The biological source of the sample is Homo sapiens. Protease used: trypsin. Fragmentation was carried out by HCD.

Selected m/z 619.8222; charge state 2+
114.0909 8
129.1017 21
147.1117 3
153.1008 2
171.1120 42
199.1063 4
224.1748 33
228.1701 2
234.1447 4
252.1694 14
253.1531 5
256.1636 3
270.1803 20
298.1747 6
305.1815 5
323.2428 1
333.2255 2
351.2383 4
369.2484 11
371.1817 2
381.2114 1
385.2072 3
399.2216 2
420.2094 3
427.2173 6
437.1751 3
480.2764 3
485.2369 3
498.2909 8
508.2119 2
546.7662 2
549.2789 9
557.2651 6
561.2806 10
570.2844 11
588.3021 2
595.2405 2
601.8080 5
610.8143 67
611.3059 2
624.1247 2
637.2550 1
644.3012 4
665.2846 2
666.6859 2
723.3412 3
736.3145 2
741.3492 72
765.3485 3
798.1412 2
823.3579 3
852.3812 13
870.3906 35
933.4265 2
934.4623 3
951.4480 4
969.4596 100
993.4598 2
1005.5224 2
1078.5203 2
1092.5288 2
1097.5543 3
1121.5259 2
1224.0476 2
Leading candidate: [Acetyl]-VKVEPSHDASK 99%
Formula: C53H87N15O19 | Calculated monoisotopic mass: 1237.6303 Da | Intensity explained: 74% | Cleavages seen: 10 of 10 | From protein: Filamin-A (FLNA, P21333) | Location: 864-874
Ions assigned:
ion	m/z
y1+	147.1117
y2+	234.1447
y3+	305.1815
y4+	420.2094
y5+	557.2651
y6+	644.3012
y7+	741.3492
y7++	371.1817
y8+	870.3906
y9+	969.4596
y9++	485.2369
y10+	1097.5543
y10++	549.2789
b2+	270.1803
b3+	369.2484
b4+	498.2909
b5++	298.1747
b8+	934.4623
b10+	1092.5288
b10++	546.7662
y1-H2O+	129.1017
y7-H2O+	723.3412
y8-H2O+	852.3812
y9-H2O+	951.4480
b2-H2O+	252.1694
b2-NH3+	253.1531
b3-H2O+	351.2383
b4-H2O+	480.2764
a1+	114.0909
precursor-H2O++	610.8143
precursor-NH3++	611.3059
KV internal	228.1701
PSHD internal	437.1751
PSHDA internal	508.2119
PSHDAS internal	595.2405